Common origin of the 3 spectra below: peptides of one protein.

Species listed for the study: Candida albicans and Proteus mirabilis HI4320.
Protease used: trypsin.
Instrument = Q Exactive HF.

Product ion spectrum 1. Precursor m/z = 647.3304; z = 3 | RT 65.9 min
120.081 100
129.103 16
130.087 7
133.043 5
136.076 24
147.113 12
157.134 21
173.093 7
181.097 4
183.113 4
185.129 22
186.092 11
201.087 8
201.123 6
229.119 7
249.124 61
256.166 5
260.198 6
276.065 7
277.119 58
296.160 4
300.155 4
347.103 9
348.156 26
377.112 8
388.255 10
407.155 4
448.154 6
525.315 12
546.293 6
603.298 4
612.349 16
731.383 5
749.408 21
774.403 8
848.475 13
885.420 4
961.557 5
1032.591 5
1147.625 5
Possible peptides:
- FEALATC(+57.02)DALVHSHGALK	very high, 99%
Explained peaks:
  120.081 immonium F
  129.103 y1-H2O
  130.087 y1-NH3
  133.043 immonium C(cam)
  147.113 y1
  157.134 internal-AL-CO
  173.093 internal-AT
  185.129 internal-AL
  201.087 internal-EA
  249.124 a2
  256.166 internal-ALA
  260.198 y2
  276.065 internal-C(+57.02)D
  277.119 b2
  300.155 internal-DAL
  347.103 internal-C(+57.02)DA
  348.156 b3
  377.112 internal-TC(+57.02)D
  388.255 y4
  525.315 y5
  612.349 y6
  749.408 y7
  848.475 y8
  961.557 y9
  1032.591 y10
  1147.625 y11

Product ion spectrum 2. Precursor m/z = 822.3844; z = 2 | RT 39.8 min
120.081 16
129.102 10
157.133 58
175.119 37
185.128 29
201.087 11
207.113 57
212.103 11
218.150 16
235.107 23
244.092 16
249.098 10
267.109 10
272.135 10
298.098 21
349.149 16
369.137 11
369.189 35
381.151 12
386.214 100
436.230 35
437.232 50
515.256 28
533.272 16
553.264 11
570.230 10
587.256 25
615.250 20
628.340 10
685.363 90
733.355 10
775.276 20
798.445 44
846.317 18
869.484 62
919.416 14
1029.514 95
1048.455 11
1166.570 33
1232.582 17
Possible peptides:
- SFNEHC(+57.02)AIGIEPNR	very high, 99%
Explained peaks:
  120.081 immonium F
  157.133 internal-AI-CO
  175.119 y1
  185.128 internal-AI
  207.113 a2
  212.103 internal-PN
  235.107 b2
  244.092 internal-NE
  249.098 internal-EH-H2O
  267.109 internal-EH
  272.135 y2-NH3
  298.098 internal-HC(+57.02)
  349.149 b3
  369.189 y3-NH3
  381.151 internal-NEH
  386.214 y3
  515.256 y4
  587.256 a5
  615.250 b5
  628.340 y5
  685.363 y6
  775.276 b6
  798.445 y7
  846.317 b7
  869.484 y8
  1029.514 y9
  1166.570 y10

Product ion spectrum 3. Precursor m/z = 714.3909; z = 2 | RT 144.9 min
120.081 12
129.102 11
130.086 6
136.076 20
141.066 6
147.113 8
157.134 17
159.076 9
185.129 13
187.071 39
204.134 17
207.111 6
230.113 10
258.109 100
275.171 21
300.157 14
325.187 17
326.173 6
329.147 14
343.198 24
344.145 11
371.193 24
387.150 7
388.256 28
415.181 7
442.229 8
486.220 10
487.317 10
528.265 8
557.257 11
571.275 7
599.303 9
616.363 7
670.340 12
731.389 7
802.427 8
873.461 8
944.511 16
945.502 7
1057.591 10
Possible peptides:
- ADAIIAAADEVLAGK	very high, 99%
Explained peaks:
  129.102 y1-H2O
  130.086 y1-NH3
  147.113 y1
  157.134 internal-AI-CO
  159.076 a2
  185.129 internal-AI
  187.071 b2
  204.134 y2
  230.113 a3
  258.109 b3
  275.171 y3
  300.157 internal-DAI
  329.147 internal-AAAD
  343.198 a4
  344.145 internal-DEV
  371.193 b4
  387.150 internal-AADE
  388.256 y4
  415.181 internal-ADEV
  487.317 y5
  616.363 y6
  731.389 y7
  802.427 y8
  873.461 y9
  944.511 y10
  1057.591 y11

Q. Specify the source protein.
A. Fumarate hydratase class II (fumC, B4EVY7, Proteus mirabilis).

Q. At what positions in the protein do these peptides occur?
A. ADAIIAAADEVLAGK (70-84), FEALATCDALVHSHGALK (265-282), SFNEHCAIGIEPNR (382-395).

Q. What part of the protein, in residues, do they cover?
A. Of the 465 residues in the protein, the peptides cover 47, or 10%.